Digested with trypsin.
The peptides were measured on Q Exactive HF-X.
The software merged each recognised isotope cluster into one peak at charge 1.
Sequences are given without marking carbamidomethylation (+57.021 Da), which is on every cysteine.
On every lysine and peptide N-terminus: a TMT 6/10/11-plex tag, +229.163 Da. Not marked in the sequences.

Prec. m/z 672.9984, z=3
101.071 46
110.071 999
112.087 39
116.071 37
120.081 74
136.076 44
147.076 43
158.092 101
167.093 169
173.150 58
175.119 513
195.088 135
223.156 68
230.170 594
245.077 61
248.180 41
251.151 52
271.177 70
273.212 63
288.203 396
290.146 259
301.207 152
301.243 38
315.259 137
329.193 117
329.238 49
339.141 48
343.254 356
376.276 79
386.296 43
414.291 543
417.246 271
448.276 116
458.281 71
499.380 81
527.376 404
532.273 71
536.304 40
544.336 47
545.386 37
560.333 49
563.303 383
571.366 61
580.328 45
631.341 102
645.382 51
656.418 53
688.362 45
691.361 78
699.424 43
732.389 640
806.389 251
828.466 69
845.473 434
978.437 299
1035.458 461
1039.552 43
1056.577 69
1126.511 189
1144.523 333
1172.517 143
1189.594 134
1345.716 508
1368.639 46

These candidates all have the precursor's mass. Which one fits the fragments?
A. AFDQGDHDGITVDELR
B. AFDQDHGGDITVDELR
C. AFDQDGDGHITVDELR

C, which is AFDQDGDGHITVDELR. Totals of matched b and y ions: 12 for A, 13 for B and 16 for C.

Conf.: confident
Fragment assignments: y1 = 175.119, y2 = 288.203, y3 = 417.246, y4 = 532.273, y5 = 631.341, y6 = 732.389, y7 = 845.473, y9 = 1039.552, b1 = 301.207, b2 = 448.276, b3 = 563.303, b4 = 691.361, b5 = 806.389, b7 = 978.437, b8 = 1035.458, b9 = 1172.517, y1-NH3 = 158.092, y2-NH3 = 271.177, b11-H2O = 1368.639, a1 = 273.212, a9 = 1144.523, internal GH-CO = 167.093, internal GH = 195.088, internal HI-CO = 223.156, internal DE = 245.077, internal HI = 251.151, imm(Q) = 101.071, imm(H) = 110.071, imm(R-NH3) = 112.087, imm(F) = 120.081, cleaved tag = 230.170